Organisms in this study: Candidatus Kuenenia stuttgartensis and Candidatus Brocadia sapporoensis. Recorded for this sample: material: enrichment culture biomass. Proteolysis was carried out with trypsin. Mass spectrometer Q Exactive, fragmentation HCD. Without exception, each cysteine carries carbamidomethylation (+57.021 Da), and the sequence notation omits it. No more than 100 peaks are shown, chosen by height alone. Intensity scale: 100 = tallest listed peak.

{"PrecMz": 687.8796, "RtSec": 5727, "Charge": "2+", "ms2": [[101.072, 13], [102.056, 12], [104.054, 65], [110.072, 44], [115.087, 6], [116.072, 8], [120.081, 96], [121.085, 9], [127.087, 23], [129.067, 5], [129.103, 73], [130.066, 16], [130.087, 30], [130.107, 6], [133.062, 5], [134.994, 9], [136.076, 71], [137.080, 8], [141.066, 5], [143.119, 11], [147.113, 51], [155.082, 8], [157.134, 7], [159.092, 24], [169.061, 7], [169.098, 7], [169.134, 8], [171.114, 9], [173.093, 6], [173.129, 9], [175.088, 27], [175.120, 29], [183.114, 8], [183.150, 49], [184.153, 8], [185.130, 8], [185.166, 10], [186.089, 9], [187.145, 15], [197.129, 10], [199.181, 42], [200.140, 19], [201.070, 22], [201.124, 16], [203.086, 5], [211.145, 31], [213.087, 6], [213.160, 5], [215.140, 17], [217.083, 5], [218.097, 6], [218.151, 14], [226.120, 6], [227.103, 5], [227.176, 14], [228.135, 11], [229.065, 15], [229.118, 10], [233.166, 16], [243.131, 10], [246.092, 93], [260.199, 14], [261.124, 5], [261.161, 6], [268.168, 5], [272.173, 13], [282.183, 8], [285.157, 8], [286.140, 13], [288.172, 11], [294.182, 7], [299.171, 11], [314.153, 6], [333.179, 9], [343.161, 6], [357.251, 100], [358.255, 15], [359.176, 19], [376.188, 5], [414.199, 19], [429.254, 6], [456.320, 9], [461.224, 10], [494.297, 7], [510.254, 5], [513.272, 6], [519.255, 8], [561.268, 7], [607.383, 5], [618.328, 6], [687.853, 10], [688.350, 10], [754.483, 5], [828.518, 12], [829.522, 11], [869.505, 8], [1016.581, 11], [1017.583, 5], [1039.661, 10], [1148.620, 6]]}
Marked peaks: 147.113 -> y1, 260.199 -> y2, 357.251 -> y3, 456.320 -> y4, 754.483 -> y7, 869.505 -> y8, 1016.581 -> y9, 246.092 -> b2, 359.176 -> b3, 129.103 -> y1-H2O, 130.087 -> y1-NH3, 229.065 -> b2-NH3, 218.097 -> a2, 268.168 -> int(AVP), 285.157 -> int(NAV), 299.171 -> int(LNA), 343.161 -> int(DLN), 376.188 -> int(LFD), 414.199 -> int(DLNA), 104.054 -> imm M, 120.081 -> imm F, 121.085 -> imm F 13C, 130.107 -> y1-H2O 13C, 358.255 -> y3 13C, 1017.583 -> y9 13C
Best hit: MNLFDLNAVPIK (99%)
Modified residues: none | Elemental formula: C63H103N15O17S | Monoisotopic mass: 1373.7377 Da | Precursor mass error: +5.0 ppm | Share of listed intensity explained: 42% | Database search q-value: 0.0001 | Source protein: Large ribosomal subunit protein uL15 (rplO, Q1Q158) | Location: 1-12 | Observed mass: 1373.745 Da | Residues the ladder does not order: M1-N2, L6-A8